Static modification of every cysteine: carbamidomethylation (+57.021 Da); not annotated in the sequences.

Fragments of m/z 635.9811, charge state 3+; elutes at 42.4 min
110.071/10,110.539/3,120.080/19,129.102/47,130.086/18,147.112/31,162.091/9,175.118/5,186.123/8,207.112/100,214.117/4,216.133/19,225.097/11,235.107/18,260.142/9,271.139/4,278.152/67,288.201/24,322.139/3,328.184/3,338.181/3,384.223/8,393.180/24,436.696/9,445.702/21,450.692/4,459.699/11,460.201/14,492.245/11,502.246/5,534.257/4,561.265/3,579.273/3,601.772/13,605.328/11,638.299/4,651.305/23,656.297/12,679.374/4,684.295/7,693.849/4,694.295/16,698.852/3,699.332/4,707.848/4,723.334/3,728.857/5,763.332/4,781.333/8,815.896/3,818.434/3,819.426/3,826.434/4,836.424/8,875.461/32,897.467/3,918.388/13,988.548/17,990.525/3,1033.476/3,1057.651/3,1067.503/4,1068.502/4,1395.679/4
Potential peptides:
1. SFSKEN(deam)SHLGNVLVDMK, probability 99%
Calculated mass: 1904.9302 Da
Error: -4.6 ppm
Intensity explained: 80%
Source protein: Multivesicular body subunit 12B (MVB12B, Q9H7P6)
Precursor neutral mass: 1904.921 Da
Ion assignments: {"imm H": 110.071, "imm F": 120.080, "y_1-18": 129.102, "y_1-17": 130.086, "y_1": 147.112, "int. NV-28": 186.123, "a_2": 207.112, "int. NV": 214.117, "int. SK": 216.133, "int. SH": 225.097, "b_2": 235.107, "y_2-18": 260.142, "int. GNV": 271.139, "y_2": 278.152, "b_3": 322.139, "int. LVD": 328.184, "int. SHL": 338.181, "int. LGNV": 384.223, "y_3": 393.180, "b_8-18^2+": 450.692, "b_8^2+": 459.699, "int. SKEN(deam)": 460.201, "y_4": 492.245, "b_5-18": 561.265, "b_5": 579.273, "b_11^2+": 601.772, "y_5": 605.328, "b_12^2+": 651.305, "b_6": 694.295, "b_13-17^2+": 699.332, "b_13^2+": 707.848, "y_13^2+": 728.857, "b_7": 781.333, "y_7": 818.434, "y_15^2+": 836.424, "y_8": 875.461, "b_8": 918.388, "y_9": 988.548}

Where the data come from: Derived from Homo sapiens. Protease: trypsin. MS/MS fragmentation: HCD.